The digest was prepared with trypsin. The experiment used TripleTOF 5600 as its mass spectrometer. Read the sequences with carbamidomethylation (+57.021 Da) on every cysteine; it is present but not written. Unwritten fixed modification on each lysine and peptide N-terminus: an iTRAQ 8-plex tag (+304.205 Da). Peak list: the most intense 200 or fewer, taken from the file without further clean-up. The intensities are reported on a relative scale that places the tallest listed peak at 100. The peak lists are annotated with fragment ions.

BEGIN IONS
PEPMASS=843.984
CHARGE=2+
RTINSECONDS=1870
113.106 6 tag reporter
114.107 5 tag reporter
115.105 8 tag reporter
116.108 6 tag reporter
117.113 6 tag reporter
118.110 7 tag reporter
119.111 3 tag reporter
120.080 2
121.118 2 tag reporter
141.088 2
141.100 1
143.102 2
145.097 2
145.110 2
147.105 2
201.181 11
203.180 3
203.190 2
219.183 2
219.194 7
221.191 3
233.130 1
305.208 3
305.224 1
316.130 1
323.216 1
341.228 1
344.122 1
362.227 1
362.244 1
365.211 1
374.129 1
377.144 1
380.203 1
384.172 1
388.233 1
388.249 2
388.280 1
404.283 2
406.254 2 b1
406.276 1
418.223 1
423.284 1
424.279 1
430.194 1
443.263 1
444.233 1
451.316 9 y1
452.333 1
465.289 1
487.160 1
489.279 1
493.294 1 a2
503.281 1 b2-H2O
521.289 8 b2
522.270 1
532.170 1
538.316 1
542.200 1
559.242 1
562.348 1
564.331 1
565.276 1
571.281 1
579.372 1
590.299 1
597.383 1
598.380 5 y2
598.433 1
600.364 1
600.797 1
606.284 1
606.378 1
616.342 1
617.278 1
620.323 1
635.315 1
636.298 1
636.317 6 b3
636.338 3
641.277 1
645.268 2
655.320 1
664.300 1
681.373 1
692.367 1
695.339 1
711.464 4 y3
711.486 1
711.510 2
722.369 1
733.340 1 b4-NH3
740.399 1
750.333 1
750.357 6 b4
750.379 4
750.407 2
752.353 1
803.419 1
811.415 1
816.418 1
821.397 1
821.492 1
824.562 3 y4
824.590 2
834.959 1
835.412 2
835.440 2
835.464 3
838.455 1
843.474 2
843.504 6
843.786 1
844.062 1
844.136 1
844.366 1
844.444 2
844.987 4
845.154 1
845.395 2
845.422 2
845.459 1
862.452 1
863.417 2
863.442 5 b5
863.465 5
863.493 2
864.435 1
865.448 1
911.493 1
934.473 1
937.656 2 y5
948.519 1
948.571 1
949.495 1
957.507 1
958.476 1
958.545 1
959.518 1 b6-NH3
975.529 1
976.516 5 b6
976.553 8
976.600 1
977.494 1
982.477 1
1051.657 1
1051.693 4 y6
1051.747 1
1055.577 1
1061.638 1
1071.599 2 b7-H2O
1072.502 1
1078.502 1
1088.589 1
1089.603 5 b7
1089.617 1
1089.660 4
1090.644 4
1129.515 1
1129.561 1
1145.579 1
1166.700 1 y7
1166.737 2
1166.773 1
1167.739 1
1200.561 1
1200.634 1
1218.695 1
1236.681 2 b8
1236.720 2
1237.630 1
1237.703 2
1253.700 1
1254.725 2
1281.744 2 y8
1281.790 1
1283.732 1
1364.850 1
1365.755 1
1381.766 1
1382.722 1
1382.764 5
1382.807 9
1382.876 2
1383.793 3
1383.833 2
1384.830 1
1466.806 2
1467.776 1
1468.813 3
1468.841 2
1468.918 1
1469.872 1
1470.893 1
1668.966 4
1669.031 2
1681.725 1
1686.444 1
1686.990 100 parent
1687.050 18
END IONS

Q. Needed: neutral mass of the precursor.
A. Neutral mass: 1685.953 Da; formula: (m/z − 1.00728) × 2.

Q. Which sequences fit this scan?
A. TDDNILLFK
Confidence: 99%

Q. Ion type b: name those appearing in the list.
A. b1, b2, b3, b4, b5, b6, b7 and b8.

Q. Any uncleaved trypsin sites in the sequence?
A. Count: 0.